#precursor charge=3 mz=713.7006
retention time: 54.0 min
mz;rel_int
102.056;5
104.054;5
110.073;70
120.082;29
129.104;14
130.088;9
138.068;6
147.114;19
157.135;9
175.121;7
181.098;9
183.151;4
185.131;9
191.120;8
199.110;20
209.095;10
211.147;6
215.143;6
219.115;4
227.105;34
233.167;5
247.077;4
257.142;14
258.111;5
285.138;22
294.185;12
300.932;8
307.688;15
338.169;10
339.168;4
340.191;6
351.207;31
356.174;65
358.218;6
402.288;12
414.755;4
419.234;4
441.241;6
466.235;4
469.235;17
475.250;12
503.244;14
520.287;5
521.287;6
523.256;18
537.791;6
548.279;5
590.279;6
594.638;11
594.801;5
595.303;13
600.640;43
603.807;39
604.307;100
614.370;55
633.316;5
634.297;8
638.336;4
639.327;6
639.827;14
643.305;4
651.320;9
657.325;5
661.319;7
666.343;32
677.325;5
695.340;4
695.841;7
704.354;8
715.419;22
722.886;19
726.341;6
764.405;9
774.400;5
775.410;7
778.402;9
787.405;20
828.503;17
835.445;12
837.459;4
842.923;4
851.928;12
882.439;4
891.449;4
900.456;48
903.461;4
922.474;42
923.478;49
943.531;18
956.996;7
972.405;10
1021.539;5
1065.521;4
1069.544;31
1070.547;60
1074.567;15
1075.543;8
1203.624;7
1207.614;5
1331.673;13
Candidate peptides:
  EPLPEEIGAEMDLTPDKVR, probability 99%
Monoisotopic mass: 2138.0565 Da
Error: +10.9 ppm
Share of listed intensity explained: 35%
Bond coverage: 14 of 18
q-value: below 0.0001
Species: Leuconostoc gelidum
Residues whose order the peaks leave open: E1-P2, G8-A9, P15-D16, K17-V18
Fragment matches: 102.056 a1 | 104.054 imm(M) | 175.121 y1 | 199.110 a2 | 209.095 b2-H2O | 227.105 b2 | 258.111 internal GAE | 307.688 y5(2+) | 340.191 b3 | 402.288 y3 | 414.755 y7(2+) | 419.234 b4-H2O | 469.235 internal LPEE | 537.791 y9(2+) | 548.279 b5-H2O | 600.640 y16(3+) | 614.370 y5 | 638.336 y17(3+) | 666.343 y12(2+) | 677.325 b6-H2O | 715.419 y6 | 722.886 y13(2+) | 778.402 y14-H2O(2+) | 787.405 y14(2+) | 828.503 y7 | 842.923 y15-H2O(2+) | 851.928 y15(2+) | 891.449 y16-H2O(2+) | 900.456 y16(2+) | 943.531 y8 | 956.996 y17(2+) | 1065.521 b10 | 1074.567 y9 | 1203.624 y10 | 1331.673 y12

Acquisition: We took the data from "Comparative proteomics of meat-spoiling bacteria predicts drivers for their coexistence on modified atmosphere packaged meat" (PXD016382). Experimental condition: material: bacterial cells; medium: meat simulation medium; time: exponential growth phase. Protein digestion was performed with trypsin. The peptide ions were fragmented by HCD; the mass spectrometer was Q Exactive HF-X.